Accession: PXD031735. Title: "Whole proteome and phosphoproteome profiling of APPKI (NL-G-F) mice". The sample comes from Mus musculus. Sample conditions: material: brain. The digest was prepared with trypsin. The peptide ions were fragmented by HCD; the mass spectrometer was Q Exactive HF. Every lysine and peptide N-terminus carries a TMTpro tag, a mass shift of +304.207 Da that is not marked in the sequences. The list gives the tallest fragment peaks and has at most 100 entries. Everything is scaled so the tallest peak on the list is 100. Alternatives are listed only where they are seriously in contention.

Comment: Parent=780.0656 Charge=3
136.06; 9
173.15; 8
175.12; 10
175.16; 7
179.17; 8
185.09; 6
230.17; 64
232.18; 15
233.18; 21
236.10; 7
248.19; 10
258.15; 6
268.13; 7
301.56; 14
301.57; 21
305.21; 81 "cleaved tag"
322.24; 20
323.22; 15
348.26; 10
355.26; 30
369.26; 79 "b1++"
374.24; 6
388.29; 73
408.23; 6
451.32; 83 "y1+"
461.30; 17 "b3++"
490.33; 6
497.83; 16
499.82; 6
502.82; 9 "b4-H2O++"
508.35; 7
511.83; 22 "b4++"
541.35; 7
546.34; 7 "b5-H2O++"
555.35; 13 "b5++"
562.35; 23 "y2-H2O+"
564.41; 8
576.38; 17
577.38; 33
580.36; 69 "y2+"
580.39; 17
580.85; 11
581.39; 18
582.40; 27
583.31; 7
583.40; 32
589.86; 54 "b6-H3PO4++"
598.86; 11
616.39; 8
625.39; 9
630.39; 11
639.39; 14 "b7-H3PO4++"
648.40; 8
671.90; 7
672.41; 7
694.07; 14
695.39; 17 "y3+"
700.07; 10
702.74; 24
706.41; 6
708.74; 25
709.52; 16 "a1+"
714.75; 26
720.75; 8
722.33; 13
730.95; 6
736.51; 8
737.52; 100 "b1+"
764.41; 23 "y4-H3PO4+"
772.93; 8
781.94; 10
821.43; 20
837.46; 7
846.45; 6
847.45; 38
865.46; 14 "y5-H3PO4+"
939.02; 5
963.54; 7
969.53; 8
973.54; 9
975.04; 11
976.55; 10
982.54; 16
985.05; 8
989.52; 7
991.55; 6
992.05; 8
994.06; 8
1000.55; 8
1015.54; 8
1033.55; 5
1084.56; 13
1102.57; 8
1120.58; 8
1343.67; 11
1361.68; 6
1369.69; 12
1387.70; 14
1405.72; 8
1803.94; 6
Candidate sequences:
#1 KPSTSS[Phospho]VTS[Phospho]DEK (confidence 60%)
#2 KPSTS[Phospho]SVTS[Phospho]DEK (confidence 25%)
#3 KPST[Phospho]SSVTS[Phospho]DEK (confidence 10%)
Protein's organism: Mus musculus